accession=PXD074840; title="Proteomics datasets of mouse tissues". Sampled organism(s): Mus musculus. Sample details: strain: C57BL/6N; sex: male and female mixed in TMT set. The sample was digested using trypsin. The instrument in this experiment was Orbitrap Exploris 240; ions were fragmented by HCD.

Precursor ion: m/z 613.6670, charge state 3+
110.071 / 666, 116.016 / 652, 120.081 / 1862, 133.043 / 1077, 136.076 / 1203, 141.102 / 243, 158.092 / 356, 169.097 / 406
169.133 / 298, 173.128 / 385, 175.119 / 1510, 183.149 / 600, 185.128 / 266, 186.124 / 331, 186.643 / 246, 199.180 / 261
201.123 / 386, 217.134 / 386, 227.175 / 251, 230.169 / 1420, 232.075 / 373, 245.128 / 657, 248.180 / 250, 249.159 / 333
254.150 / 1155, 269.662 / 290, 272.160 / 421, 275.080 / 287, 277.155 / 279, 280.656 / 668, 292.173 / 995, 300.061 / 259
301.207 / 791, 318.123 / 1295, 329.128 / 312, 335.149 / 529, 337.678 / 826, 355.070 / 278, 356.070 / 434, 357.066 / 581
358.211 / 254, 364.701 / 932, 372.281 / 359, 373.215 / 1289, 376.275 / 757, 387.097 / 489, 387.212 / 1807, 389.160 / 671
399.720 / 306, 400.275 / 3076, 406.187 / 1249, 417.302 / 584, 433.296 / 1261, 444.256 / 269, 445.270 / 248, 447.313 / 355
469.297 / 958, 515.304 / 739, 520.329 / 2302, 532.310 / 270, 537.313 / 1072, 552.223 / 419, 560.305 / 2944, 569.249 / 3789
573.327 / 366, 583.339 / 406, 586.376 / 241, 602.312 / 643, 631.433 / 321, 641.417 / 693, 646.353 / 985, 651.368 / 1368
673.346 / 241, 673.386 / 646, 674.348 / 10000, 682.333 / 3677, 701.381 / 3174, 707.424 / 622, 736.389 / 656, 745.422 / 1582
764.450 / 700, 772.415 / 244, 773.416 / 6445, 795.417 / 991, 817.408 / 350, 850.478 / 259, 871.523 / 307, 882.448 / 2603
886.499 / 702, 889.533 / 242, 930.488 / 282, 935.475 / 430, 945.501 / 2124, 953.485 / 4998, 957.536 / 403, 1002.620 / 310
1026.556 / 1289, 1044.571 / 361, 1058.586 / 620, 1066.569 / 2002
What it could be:
1. (tmt)-AVC(cam)NVIASLLYAC(cam)R [99%]
Modifications: a TMT 6/10/11-plex tag on the N-terminus, carbamidomethylation on C3 and carbamidomethylation on C13
Molecular formula: C77[13C]4H136N21[15N]O22S2
Theoretical neutral mass: 1837.9746 Da
Error: +2.5 ppm
Matched intensity: 61%
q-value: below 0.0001
Order not fixed by the main ion series: none
Identified fragments: 175.12 y1+; 335.15 y2+; 406.19 y3+; 569.25 y4+; 682.33 y5+; 795.42 y6+; 882.45 y7+; 953.49 y8+; 1066.57 y9+; 301.21 b1+; 400.28 b2+; 560.31 b3+; 674.35 b4+; 773.42 b5+; 886.50 b6+; 957.54 b7+; 1044.57 b8+; 158.09 y1-NH3+; 318.12 y2-NH3+; 389.16 y3-NH3+; 552.22 y4-NH3+; 935.48 y8-H2O+; 1026.56 b8-H2O+; 372.28 a2+; 532.31 a3+; 646.35 a4+; 745.42 a5+; 173.13 int. SL-CO; 185.13 int. IA; 199.18 int. LL-CO; 201.12 int. SL; 227.18 int. LL; 232.08 int. AC(cam); 249.16 int. LY-CO; 254.15 int. IAS-H2O; 272.16 int. IAS; 275.08 int. C(cam)N; 277.16 int. LY; 133.04 imm C(cam); 136.08 imm Y; 230.17 whole tag